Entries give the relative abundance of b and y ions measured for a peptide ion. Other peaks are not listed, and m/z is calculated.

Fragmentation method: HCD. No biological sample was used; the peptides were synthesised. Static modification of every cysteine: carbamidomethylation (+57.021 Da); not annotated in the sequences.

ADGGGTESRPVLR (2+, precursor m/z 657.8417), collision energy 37
175.119 250 y1
187.071 40 b2
244.093 20 b3
288.203 20 y2
364.232 170 y6++
387.271 10 y3
484.324 210 y4
564.810 999 y11++
622.323 30 y12++
831.359 50 b9
1027.480 30 b11
1140.564 70 b12

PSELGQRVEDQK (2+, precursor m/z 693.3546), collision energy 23
147.113 40 y1
185.092 20 b2
275.171 719 y2
314.135 60 b3
390.198 100 y3
427.219 50 b4
519.241 20 y4
536.791 70 y9++
556.273 20 b10++
601.312 60 y10++
620.302 100 b11++
644.828 100 y11++
774.410 30 y6
867.468 20 b8
959.490 90 y8
996.511 100 b9
1072.575 60 y9
1111.538 999 b10
1239.596 70 b11

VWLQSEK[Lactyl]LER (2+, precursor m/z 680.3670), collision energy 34
175.119 187 y1
286.155 538 b2
304.162 50 y2
399.239 41 b3
417.246 50 y3
472.248 46 b7++
617.362 125 y4
630.833 8 y9++
746.404 109 y5
833.436 558 y6
943.488 97 b7
961.495 571 y7
1056.572 38 b8
1074.579 999 y8
1260.658 56 y9

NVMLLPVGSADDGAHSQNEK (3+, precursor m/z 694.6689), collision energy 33
147.113 225 y1
214.119 584 b2
276.155 50 y2
345.159 522 b3
371.678 28 y6++
390.198 75 y3
458.243 154 b4
518.257 85 y4
605.289 145 y5
629.768 44 y12++
658.279 309 y13++
707.813 108 y14++
742.348 142 y6
756.340 999 y15++
812.882 140 y16++
813.385 188 y7
870.406 195 y8
984.478 72 y19++
985.433 113 y9
1100.460 94 y10
1171.497 90 y11
1258.529 51 y12
1315.551 381 y13
1414.619 88 y14
1511.672 139 y15

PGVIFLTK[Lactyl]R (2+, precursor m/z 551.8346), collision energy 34
155.081 644 b2
175.119 132 y1
254.150 678 b3
367.234 98 b4
375.235 37 y2
476.283 176 y3
514.302 35 b5
589.367 331 y4
736.435 999 y5
849.519 699 y6
948.588 186 y7
1005.609 420 y8

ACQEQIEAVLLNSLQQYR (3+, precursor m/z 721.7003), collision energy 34
175.119 223 y1
232.075 122 b2
338.182 145 y2
360.134 72 b3
466.241 198 y3
489.176 94 b4
594.299 378 y4
617.235 171 b5
707.383 267 y5
730.319 192 b6
794.416 371 y6
859.361 141 b7
908.458 999 y7
930.399 359 b8
1021.543 529 y8
1029.467 229 b9
1134.627 304 y9
1142.551 46 b10
1233.695 64 y10
1304.732 44 y11
1433.775 22 y12

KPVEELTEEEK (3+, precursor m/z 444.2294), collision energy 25
147.113 150 y1
203.103 80 y3++
226.155 80 b2
227.637 10 b4++
276.155 140 y2
318.148 210 y5++
325.223 60 b3
374.690 40 y6++
399.224 60 b7++
405.198 130 y3
454.266 140 b4
534.241 400 y4
583.309 999 b5
592.788 200 b10++
601.793 20 y10++
635.288 919 y5
696.393 360 b6
748.372 90 y6
797.440 30 b7

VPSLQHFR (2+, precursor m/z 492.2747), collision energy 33
175.119 355 y1
197.128 90 b2
284.160 41 b3
294.156 33 y4++
322.187 109 y2
350.698 59 y5++
394.214 155 y6++
442.741 999 y7++
459.246 224 y3
587.305 304 y4
700.389 318 y5
787.421 886 y6
884.474 342 y7